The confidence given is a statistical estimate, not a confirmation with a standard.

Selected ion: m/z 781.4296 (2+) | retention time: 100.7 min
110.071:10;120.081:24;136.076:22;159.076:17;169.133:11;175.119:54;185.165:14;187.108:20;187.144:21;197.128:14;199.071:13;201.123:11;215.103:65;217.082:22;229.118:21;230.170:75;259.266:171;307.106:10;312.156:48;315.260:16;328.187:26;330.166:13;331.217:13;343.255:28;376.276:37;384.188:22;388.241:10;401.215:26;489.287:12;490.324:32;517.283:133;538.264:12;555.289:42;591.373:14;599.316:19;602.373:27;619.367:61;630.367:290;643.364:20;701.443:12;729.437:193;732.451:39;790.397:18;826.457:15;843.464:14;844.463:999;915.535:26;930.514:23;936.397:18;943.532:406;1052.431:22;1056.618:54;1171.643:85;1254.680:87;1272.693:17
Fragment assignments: 331.217 b1 | 388.241 b2 | 517.283 b3 | 630.367 b4 | 729.437 b5 | 844.463 b6 | 943.532 b7 | 1056.618 b8 | 1171.643 b9 | 1272.693 b10 | 159.076 y2-H2O | 826.457 b6-H2O | 1254.680 b10-H2O | 489.287 a3 | 602.373 a4 | 701.443 a5 | 915.535 a7 | 187.108 int. VD-CO | 199.071 int. DT-H2O | 201.123 int. ID-CO | 215.103 int. VD | 217.082 int. DT | 229.118 int. ID | 312.156 int. IDT-H2O | 328.187 int. IVD | 330.166 int. IDT | 230.170 cleaved tag
What it could be:
  [TMT6plex]-TGEIVDVIDTIAS (confident, 99%)
Mods: a TMT 6/10/11-plex tag on the N-terminus
Chemical formula: C65[13C]4H117N14[15N]O25
Monoisotopic mass: 1560.8450 Da
Share of listed intensity explained: 77%
Bond coverage: 10 of 12
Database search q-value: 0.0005
Precursor neutral mass: 1560.845 Da

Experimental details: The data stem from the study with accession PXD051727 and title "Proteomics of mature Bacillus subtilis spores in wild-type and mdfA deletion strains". Source species: Bacillus subtilis PY79. Sample conditions: strain: PY79; material: mature spores; extract: high pH reversed-phase peptide fraction; fraction: 2. Proteins were digested with trypsin. The instrument was Orbitrap Fusion.